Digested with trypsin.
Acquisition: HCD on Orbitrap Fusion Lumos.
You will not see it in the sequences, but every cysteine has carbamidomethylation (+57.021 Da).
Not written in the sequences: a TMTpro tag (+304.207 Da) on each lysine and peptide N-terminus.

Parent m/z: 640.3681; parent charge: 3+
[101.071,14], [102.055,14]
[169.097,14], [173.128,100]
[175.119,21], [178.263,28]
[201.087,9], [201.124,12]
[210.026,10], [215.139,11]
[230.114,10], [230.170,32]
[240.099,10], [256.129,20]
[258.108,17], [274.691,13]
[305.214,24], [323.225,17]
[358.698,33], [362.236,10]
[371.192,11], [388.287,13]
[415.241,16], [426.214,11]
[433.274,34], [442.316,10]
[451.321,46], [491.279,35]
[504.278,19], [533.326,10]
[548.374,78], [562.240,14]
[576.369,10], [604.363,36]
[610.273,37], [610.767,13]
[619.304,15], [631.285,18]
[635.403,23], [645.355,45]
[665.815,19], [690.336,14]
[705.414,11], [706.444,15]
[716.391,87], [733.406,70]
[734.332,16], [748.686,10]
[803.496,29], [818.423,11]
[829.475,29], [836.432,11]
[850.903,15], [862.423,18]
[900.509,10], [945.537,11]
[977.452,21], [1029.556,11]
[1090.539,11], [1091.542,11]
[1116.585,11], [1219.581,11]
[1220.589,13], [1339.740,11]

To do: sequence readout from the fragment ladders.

Given a precursor m/z of 640.3681 and a charge of 3+, the neutral mass equals 1918.082 Da.

The y-ion series, read from the C-terminus, with a start of 19.018 (water plus a proton):
y1 451.321: +432.303 = K(+304.21)
y2 548.374: +97.053 = P
y3 635.403: +87.029 = S
y4 706.444: +71.041 = A
y5 803.496: +97.052 = P
From the end of the y ladder to the whole peptide (MH+): 1115.59 = residues left unassigned

Take a proton (1.007) as the start and read the b series from the N-terminus:
b1 362.236: +361.229 = G with the terminal +304.21
b2 433.274: +71.038 = A
b4 645.355: +212.081 = maybe D + P; order not shown
b5 716.391: +71.036 = A
b6 829.475: +113.084 = L/I
b7 900.509: +71.034 = A
b8 1029.556: +129.047 = E
b9 1116.585: +87.029 = S

From these steps alone: GA(212.081 Da)ALAESPASPK. L is written for L/I.

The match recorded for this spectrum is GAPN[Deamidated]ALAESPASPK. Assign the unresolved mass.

212.081 = PN[Deamidated] (calculated 212.080)
Whole peptide: calculated 1918.066 Da, measured 1918.082.

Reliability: 0.90
Peaks accounted for:
451.321  y1+
548.374  y2+
274.691  y2++
635.403  y3+
706.444  y4+
803.496  y5+
362.236  b1+
433.274  b2+
645.355  b4+
716.391  b5+
829.475  b6+
900.509  b7+
1029.556  b8+
1116.585  b9+
256.129  int SPA
371.192  int N[Deamidated]ALA
102.055  immonium E
305.214  intact tag